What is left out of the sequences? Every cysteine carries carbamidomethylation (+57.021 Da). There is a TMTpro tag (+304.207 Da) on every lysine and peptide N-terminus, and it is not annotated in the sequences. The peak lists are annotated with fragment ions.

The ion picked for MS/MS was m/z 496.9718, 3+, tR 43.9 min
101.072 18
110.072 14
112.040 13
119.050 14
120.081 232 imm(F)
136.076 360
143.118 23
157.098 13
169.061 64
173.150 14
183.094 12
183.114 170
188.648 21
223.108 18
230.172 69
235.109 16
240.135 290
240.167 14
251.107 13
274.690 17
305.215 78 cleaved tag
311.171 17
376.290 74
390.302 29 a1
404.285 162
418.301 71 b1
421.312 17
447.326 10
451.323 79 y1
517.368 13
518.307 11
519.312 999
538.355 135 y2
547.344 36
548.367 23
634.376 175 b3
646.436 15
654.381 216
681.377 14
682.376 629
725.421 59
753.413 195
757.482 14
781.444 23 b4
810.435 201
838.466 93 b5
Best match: LTDFGLSK
Certainty: about even, 50%
Close rivals: ITDFGLSK (about even, 50%)
Leucine and isoleucine cannot be told apart here.

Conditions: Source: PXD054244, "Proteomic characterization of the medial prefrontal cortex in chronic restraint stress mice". Source species: Mus musculus. The sample: material: medial prefrontal cortex. Enzyme used for proteolysis: trypsin. Source instrument: Orbitrap Fusion Lumos.